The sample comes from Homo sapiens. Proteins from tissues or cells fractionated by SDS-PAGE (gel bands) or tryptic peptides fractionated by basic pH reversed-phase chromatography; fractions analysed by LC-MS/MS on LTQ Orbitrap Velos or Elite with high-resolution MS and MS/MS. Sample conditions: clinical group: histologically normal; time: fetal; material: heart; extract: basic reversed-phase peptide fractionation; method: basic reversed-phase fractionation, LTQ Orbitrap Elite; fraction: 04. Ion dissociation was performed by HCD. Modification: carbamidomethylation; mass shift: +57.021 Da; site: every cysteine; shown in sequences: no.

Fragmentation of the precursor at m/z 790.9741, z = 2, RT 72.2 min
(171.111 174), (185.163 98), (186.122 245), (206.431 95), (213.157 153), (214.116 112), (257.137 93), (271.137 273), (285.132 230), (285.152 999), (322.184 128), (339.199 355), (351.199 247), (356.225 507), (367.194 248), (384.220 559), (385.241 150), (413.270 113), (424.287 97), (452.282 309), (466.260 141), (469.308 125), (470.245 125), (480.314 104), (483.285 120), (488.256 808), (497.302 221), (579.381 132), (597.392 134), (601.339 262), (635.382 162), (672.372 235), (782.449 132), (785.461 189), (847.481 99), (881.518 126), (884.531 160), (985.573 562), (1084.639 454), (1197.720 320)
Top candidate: LGNVLVTVLAIHFGK (confidence 0.90)
Theoretical neutral mass: 1579.9450 Da
Backbone bonds with an ion: 11 of 14
Observed mass: 1579.934 Da
Fragment assignments: 285.152 b3 | 488.256 y4 | 985.573 y9 | 384.220 b4 | 356.225 a4 | 1084.639 y10 | 1197.720 y11 | 271.137 internal GNV | 601.339 y5 | 367.194 b4-NH3 | 351.199 y3 | 186.122 y2-H2O | 672.372 y6 | 285.132 internal HF | 497.302 b5 | 785.461 y7 | 171.111 b2 | 884.531 y8 | 213.157 internal VL | 385.241 internal TVLA | 322.184 internal AIH | 469.308 a5 | 470.245 y4-H2O | 413.270 internal VLVT | 214.116 internal NV | 185.163 internal VL-CO | 257.137 internal HF-CO